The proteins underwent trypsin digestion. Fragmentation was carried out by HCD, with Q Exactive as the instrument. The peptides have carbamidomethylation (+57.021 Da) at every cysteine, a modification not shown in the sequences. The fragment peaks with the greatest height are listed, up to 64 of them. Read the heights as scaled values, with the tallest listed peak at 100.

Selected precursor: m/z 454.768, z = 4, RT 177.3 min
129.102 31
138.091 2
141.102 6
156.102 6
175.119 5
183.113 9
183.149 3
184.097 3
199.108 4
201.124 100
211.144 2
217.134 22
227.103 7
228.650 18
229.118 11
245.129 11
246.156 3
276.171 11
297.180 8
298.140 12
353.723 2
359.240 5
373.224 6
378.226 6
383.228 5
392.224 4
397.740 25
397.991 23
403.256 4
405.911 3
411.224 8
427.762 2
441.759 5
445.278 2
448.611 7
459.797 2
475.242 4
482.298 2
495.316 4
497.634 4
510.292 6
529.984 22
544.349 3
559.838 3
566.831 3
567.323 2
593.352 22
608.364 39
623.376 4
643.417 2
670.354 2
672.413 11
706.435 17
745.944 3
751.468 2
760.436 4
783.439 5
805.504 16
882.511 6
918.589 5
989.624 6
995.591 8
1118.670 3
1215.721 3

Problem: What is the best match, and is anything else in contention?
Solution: DLPFKPEAIVLHPLAR, confident, 99%

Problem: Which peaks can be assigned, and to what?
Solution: {"175.119": "y1 +R", "246.156": "y2 +A", "359.240": "y3 +L", "228.650": "y4(2+) +P", "593.352": "y5 +H", "297.180": "y5(2+)", "706.435": "y6 +L", "353.723": "y6(2+)", "805.504": "y7 +V", "403.256": "y7(2+)", "918.589": "y8 +I", "459.797": "y8(2+)", "989.624": "y9 +A", "495.316": "y9(2+)", "1118.670": "y10 +E", "559.838": "y10(2+)", "1215.721": "y11 +P", "608.364": "y11(2+)", "405.911": "y11(3+)", "672.413": "y12(2+) +K", "448.611": "y12(3+)", "745.944": "y13(2+) +F", "497.634": "y13(3+)", "529.984": "y14(3+) +P", "397.740": "y14(4+)", "229.118": "b2 +DL", "201.124": "a2", "183.149": "int LP-CO", "199.108": "int PE-CO", "211.144": "int LP", "217.134": "int PF-CO", "227.103": "int PE", "245.129": "int PF", "276.171": "int FK", "298.140": "int PEA", "373.224": "int PFK", "411.224": "int PEAI", "510.292": "int PEAIV", "623.376": "int PEAIVL", "670.354": "int PFKPEA", "397.991": "y14(4+) iso1"}